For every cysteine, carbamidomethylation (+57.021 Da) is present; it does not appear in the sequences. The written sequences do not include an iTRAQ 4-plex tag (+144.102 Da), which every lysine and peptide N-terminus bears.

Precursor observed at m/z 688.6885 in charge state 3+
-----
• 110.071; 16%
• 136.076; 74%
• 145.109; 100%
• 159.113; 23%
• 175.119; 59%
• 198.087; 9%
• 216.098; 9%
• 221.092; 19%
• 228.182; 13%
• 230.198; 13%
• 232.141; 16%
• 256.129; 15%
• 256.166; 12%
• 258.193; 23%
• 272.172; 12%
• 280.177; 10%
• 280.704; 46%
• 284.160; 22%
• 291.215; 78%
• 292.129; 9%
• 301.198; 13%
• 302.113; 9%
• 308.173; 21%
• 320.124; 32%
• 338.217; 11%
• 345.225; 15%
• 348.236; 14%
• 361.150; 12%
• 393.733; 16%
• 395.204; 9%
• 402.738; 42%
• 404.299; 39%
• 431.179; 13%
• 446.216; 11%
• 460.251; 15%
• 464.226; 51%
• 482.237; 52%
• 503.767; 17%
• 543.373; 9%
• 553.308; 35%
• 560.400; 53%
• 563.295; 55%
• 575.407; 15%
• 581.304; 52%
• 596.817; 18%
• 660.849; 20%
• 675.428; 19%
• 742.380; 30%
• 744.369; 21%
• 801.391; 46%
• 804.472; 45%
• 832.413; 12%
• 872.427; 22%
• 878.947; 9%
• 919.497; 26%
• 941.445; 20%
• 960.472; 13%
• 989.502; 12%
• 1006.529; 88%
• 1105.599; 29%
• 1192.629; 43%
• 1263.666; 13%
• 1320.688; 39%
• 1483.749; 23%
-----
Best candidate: YSSVYGASVSDEDLKR
Estimated confidence: near certain, 99%
Modified residues: only the fixed ones; Molecular formula: C84[13C]6H142N22[15N]2O31; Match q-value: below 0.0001; Protein: MICOS complex subunit Mic19 (Chchd3, Q9CRB9); Location: 49-64; Order not fixed by the main ion series: L14-K15
Peak annotations:
m/z 145.109: tag ion
m/z 1006.529: y7
m/z 136.076: immonium Y
m/z 175.119: y1
m/z 563.295: b4-H2O
m/z 560.400: y3
m/z 581.304: b4
m/z 482.237: b3
m/z 464.226: b3-H2O
m/z 280.704: y3 2+
m/z 801.391: b6
m/z 804.472: y5
m/z 1192.629: y9
m/z 402.738: y5 2+
m/z 1320.688: y11
m/z 553.308: y8 2+
m/z 742.380: y12 2+
m/z 1105.599: y8
m/z 919.497: y6
m/z 1483.749: y12
m/z 872.427: b7
m/z 308.173: b1
m/z 744.369: b5
m/z 660.849: y11 2+
m/z 941.445: b8-H2O
m/z 675.428: y4
m/z 221.092: int. YG
m/z 596.817: y9 2+
m/z 503.767: y7 2+
m/z 393.733: y5-H2O 2+
m/z 460.251: y6 2+
m/z 1263.666: y10
m/z 431.179: int. VSDE
m/z 989.502: y7-NH3
m/z 338.217: y4 2+
m/z 280.177: a1
m/z 543.373: y3-NH3
m/z 198.087: int. GAS-H2O
m/z 216.098: int. GAS
m/z 395.204: b2
m/z 292.129: int. YGA
m/z 878.947: y15 2+

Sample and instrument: Sample species: Mus musculus. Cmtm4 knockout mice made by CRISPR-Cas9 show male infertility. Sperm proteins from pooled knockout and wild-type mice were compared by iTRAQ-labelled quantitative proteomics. Sample details: material: sperm; itraq mix: Cmtm4 knockout and wild type. Digest: trypsin. The mass spectrometer used for acquisition was Q Exactive.